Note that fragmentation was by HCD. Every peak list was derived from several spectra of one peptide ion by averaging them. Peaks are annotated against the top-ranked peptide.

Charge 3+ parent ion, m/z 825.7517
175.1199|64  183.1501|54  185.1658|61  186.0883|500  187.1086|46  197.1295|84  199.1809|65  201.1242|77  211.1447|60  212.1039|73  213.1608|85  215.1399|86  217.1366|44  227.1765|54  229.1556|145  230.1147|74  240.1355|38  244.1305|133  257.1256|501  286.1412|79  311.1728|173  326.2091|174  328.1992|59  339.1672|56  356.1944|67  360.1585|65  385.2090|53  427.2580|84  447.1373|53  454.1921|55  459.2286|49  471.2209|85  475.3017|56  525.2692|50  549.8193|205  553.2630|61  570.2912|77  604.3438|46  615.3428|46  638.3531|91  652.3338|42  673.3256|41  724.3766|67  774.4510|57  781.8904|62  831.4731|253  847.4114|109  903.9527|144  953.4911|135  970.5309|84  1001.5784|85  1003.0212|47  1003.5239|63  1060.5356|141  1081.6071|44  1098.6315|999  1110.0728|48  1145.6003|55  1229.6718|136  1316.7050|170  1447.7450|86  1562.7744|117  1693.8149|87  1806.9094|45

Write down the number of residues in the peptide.
The peptide has 24 residues.

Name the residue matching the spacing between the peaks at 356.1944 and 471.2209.
For a gap of 115.0265, the match is aspartate (D), with residue mass 115.0269.

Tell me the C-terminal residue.
It is lysine (K).

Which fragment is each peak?
int(VL-CO) 185.1658
b2 186.0883
int(VL) 213.1608
b3 257.1256
int(AVD) 286.1412
a4 328.1992
b4-NH3 339.1672
b4 356.1944
int(LMD) 360.1585
int(AVDV) 385.2090
int(DVVL) 427.2580
b5-NH3 454.1921
int(VLMD) 459.2286
b5 471.2209
y4 475.3017
y11++ 549.8193
b6-NH3 553.2630
b6 570.2912
y5 604.3438
y12++ 615.3428
b7-NH3 652.3338
y14++ 724.3766
y7 774.4510
y15++ 781.8904
y8 831.4731
y16++ 847.4114
y17++ 903.9527
y18++ 953.4911
y10 1001.5784
y19++ 1003.0212
y19++ isotope 1003.5239
y20++ 1060.5356
y11-NH3 1081.6071
y11 1098.6315
y21++ 1110.0728
y12 1229.6718
y13 1316.7050
y14 1447.7450
y15 1562.7744
y16 1693.8149
y17 1806.9094

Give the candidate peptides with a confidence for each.
ANAVDVVLMDMSMPGIGGLEATRK (very high)

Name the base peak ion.
m/z 1098.6315 corresponds to y11, i.e. the last 11 residues (PGIGGLEATRK), charge 1+.

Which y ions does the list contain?
y4, y5, y7, y8, y10, y11, y12, y13, y14, y15, y16, y17, y18, y19, y20 and y21.

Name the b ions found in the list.
b2, b3, b4, b5 and b6.

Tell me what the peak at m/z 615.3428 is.
The ion observed at m/z 615.3428 is y12++. It represents the last 12 residues (MPGIGGLEATRK), charge 2+.